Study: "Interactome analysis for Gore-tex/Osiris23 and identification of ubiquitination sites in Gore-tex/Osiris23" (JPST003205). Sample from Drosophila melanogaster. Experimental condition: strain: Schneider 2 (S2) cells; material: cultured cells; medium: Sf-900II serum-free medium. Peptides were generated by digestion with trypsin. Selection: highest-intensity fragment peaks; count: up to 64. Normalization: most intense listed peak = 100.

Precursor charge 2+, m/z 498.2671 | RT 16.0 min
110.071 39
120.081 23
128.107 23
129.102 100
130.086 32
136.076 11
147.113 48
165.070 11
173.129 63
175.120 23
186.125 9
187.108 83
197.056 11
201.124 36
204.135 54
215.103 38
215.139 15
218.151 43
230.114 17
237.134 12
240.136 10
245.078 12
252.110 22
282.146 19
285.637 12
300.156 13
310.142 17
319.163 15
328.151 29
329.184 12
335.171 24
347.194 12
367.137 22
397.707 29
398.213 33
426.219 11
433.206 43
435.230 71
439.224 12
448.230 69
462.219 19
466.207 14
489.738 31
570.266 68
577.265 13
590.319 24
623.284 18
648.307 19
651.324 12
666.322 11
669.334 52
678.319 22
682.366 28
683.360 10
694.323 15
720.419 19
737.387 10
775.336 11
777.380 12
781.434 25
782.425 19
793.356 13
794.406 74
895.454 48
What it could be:
#1 VTGFKDEAK at M+1 (prob. 90%)
#2 DVVNAVHNK (prob. 5%)
Different peptides fit this precursor.
Modifications: none; Calculated monoisotopic mass: 993.5131 Da; Matched intensity: 38%; Bond coverage: 8 of 8; Order taken from the database: none
Labelled peaks (best match):
F immonium: 120.08
y1-18: 129.10
y1-17: 130.09
y1: 147.11
a2: 173.13
b2: 201.12
y2: 218.15
b3-18: 240.14
y3-18: 329.18
y3: 347.19
y7^2+: 397.71
y8-18^2+: 439.22
y8^2+: 448.23
y4: 462.22
y5: 590.32
y6: 737.39
b7: 777.38
y7: 794.41
y8: 895.45